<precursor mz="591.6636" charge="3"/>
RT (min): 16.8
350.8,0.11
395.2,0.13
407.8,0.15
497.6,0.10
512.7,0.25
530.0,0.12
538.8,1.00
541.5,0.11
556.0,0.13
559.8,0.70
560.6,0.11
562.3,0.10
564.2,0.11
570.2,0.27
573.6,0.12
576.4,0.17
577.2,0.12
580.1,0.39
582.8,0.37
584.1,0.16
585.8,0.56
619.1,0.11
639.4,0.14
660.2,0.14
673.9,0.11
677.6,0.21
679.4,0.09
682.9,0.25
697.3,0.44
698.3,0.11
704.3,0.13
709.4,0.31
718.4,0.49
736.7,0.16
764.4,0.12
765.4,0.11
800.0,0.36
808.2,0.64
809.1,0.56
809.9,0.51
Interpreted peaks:
y6 697.3
b2^2 +[+229.1629]-K[+229.1629]I 350.8
b3^2 +N 407.8
b5^2 +FD 538.8
b6^2 +S 582.8
b7^2 +N 639.4
b8^2 +S 682.9
b9^2 +A 718.4
b10^2 +Y 800.0
b5-H2O^2 530.0
precursor-H2O^3 585.8
y6 iso1 698.3
Putative peptide: [+229.1629]-K[+229.1629]INFDSNSAYR
Estimated confidence: 0.99
Competing matches: none found
Calculated mass: 1771.9623 Da; Precursor error: +3.8 ppm; Explained intensity: 40%; Species: Mus musculus; Observed mass: 1771.969 Da

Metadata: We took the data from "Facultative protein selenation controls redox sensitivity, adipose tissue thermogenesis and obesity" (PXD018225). The sample comes from Mus musculus. Proteolysis: trypsin. MS instrument: LTQ Orbitrap Velos | fragmentation: CID. Fragment tolerance: 0.5 m/z.